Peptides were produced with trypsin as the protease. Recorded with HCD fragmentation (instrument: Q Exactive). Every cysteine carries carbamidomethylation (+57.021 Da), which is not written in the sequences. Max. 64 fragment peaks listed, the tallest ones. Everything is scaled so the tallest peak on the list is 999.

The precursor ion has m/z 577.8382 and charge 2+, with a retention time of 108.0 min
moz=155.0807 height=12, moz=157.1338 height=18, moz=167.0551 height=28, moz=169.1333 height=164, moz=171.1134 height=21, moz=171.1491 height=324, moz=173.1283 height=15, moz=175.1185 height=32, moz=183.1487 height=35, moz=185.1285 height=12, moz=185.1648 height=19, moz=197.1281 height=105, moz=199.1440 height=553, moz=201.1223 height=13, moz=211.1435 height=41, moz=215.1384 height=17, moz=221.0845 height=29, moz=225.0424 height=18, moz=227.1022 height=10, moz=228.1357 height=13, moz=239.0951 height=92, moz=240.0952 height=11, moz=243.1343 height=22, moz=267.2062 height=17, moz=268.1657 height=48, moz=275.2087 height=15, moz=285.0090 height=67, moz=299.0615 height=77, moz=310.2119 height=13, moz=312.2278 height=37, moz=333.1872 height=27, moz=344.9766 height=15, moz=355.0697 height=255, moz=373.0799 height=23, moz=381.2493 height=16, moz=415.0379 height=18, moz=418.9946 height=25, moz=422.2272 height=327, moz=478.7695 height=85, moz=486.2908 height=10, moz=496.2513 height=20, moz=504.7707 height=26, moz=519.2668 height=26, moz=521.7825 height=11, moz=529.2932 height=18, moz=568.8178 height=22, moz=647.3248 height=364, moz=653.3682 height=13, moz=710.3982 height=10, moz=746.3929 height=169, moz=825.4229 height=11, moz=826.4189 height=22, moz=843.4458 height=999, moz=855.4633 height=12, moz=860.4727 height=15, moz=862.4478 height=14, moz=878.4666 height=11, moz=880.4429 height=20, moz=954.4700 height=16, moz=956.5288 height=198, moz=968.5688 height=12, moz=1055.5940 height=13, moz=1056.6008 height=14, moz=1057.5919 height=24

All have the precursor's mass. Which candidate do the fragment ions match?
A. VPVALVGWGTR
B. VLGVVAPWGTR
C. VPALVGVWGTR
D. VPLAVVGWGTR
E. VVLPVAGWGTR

Pick E, VVLPVAGWGTR. The b and y ion matches total 5 for A, 4 for B, 7 for C, 7 for D and 12 for E.

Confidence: 0.99
Interpreted peaks: 843.4458: y8, 199.1440: b2, 647.3248: y6, 422.2272: y8^2, 171.1491: a2, 956.5288: y9, 746.3929: y7, 169.1333: internal PV-CO, 197.1281: internal PV, 478.7695: y9^2, 268.1657: internal PVA, 211.1435: internal LP, 312.2278: b3, 183.1487: internal LP-CO, 175.1185: y1, 333.1872: y3, 519.2668: y4, 826.4189: y8-NH3, 171.1134: internal VA, 381.2493: internal LPVA, 1056.6008: y10 M+1, 310.2119: internal VLP, 228.1357: internal VAG, 1055.5940: y10